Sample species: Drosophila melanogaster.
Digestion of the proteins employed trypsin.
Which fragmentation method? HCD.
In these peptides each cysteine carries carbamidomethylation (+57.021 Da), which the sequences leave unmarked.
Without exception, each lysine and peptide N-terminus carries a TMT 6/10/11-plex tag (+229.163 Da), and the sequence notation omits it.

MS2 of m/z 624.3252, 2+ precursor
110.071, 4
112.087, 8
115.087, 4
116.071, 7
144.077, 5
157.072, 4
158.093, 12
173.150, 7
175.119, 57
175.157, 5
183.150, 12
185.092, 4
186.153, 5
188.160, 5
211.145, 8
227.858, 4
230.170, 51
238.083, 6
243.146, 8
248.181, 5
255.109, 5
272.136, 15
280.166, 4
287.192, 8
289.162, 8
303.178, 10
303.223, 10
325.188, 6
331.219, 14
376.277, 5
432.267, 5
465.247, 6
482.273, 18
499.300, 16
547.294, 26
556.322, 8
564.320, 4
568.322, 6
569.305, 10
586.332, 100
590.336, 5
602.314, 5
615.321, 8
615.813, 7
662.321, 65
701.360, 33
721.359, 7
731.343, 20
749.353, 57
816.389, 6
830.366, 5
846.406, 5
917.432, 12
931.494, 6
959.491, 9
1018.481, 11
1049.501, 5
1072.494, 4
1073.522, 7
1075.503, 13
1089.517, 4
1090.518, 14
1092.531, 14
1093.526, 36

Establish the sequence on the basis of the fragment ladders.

Precursor m/z = 624.3252, charge = 2+, neutral mass = 1246.636 Da.

y ions read from the C-terminal end; the starting point is water plus a proton (19.018):
y1 175.119: +156.101 = R
y2 289.162: +114.043 = N
y4 499.300: +210.138 = a gap that may be L/I + P (this step gives no order)
y5 586.332: +87.032 = S
y6 701.360: +115.028 = D
y7 816.389: +115.029 = D
y8 917.432: +101.043 = T
Last y -> MH+ (whole peptide): 330.21 = T with the terminal +229.16

Reading the b ions from the N-terminus, with a proton (1.007) as the start:
b1 331.219: +330.212 = T with the terminal +229.16
b2 432.267: +101.048 = T
b3 547.294: +115.027 = D
b4 662.321: +115.027 = D
b5 749.353: +87.032 = S
b6 846.406: +97.053 = P
b7 959.491: +113.085 = L/I
(MH+ - H2O) less the final b ion: 270.14 = a gap that may be N + R (this step gives no order)

Spectrum assigned to TTDDSPLNR (calc. 1246.636 Da). The masses do not tell L from I, so that choice is not read from the ladders.

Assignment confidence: 99%
Identified fragments:
  175.119 y1
  289.162 y2
  499.300 y4
  586.332 y5
  701.360 y6
  816.389 y7
  917.432 y8
  331.219 b1
  432.267 b2
  547.294 b3
  662.321 b4
  749.353 b5
  846.406 b6
  959.491 b7
  158.093 y1-17
  272.136 y2-17
  482.273 y4-17
  568.322 y5-18
  569.305 y5-17
  731.343 b5-18
  303.223 a1
  721.359 a5
  931.494 a7
  615.321 precursor-18^2
  615.813 precursor-17^2
  183.150 internal-PL-28
  185.092 internal-SP
  211.145 internal-PL
  325.188 internal-PLN
  112.087 imm R-17
  230.170 whole tag